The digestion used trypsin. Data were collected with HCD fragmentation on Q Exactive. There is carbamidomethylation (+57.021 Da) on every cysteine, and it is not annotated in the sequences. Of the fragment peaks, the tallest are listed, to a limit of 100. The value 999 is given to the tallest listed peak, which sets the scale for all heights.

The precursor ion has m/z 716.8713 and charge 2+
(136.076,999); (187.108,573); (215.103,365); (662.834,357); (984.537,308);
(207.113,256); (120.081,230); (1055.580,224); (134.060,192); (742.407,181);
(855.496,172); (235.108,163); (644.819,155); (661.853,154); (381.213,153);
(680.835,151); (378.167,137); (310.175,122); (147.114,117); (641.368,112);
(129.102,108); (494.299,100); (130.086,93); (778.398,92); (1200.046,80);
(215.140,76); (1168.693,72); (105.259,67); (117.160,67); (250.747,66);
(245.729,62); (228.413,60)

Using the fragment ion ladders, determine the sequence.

A neutral mass of 1431.728 Da follows from the precursor at m/z 716.8713 with charge 2+.

From a start of water plus a proton (19.018), the y ions read from the C-terminal end:
y1 147.114: +128.096 = K
y2 310.175: +163.061 = Y
y3 381.213: +71.038 = A
y4 494.299: +113.086 = L/I
y5 641.368: +147.069 = F
y6 742.407: +101.039 = T
y7 855.496: +113.089 = L/I
y8 984.537: +129.041 = E
y9 1055.580: +71.043 = A
MH+ minus the last y ion: 377.16 = an open gap

b series read N-terminus first; origin at a proton (1.007):
b2 215.103: +214.096 = a gap, perhaps D + V
b3 378.167: +163.064 = Y

These steps get as far as [214.096]YAELTFLAYK, leaving the gaps open. Any L could be I.

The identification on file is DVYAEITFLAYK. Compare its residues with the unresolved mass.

DV weighs 214.095, for the gap of 214.096.
The whole peptide comes to 1431.729 Da, against 1431.728 measured.

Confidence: 0.99
Peak assignments:
immonium F	120.08
y1-H2O+	129.10
y1-NH3+	130.09
immonium Y	136.08
y1+	147.11
a2+	187.11
int YA-CO	207.11
b2+	215.10
int IT	215.14
int YA	235.11
y2+	310.18
b3+	378.17
y3+	381.21
y4+	494.30
y5+	641.37
y6+	742.41
y7+	855.50
y8+	984.54
y9+	1055.58